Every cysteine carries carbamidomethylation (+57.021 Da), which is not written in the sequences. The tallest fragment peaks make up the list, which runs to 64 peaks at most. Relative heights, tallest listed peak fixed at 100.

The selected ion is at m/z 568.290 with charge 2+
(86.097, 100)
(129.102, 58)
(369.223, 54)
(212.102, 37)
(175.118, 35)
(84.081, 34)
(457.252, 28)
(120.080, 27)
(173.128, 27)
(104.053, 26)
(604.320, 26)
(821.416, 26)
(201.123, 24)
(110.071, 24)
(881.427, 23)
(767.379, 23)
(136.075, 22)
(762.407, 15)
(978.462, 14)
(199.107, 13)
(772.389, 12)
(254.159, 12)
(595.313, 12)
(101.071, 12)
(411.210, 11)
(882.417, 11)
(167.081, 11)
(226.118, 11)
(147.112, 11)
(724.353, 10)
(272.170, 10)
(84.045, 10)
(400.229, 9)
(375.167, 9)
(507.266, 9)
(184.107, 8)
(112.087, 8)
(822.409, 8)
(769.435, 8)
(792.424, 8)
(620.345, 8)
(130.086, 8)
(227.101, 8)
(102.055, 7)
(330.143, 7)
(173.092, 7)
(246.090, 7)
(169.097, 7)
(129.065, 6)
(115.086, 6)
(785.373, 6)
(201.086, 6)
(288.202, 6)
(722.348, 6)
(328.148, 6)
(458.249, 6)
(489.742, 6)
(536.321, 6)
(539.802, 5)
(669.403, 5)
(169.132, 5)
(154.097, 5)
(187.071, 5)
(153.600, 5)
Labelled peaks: 129.102 (a2+), 175.118 (y1+), 457.252 (y4+), 120.080 (imm(F)), 604.320 (y5+), 881.427 (y7+), 767.379 (y6+), 136.075 (imm(Y)), 978.462 (y8+), 101.071 (imm(Q)), 84.045 (imm(Q-NH3)), 400.229 (y3+), 375.167 (internal-PNY), 112.087 (imm(R-NH3)), 489.742 (y8++)
What it could be:
1. GVPNYFGPQR via the M+1 peak, fairly high, 90%
Elemental formula: C52H75N15O14; Monoisotopic mass: 1133.5618 Da; Cleavages seen: 7 of 9; Order not fixed by the main ion series: G1-V2, P8-Q9

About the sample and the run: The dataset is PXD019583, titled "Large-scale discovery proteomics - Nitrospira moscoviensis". Sample origin: Nitrospira moscoviensis. Recorded for this sample: run type: fraction series; strain: M-1; genome: NZ_CP011801.1; material: cells; medium: NOB mineral salts medium with nitrite; setting: membrane bioreactor, steady state; extract: soluble protein fraction, high pH reversed-phase fractionated; fraction: high pH fraction 4. Digestion enzyme: trypsin. Instrument | Q Exactive.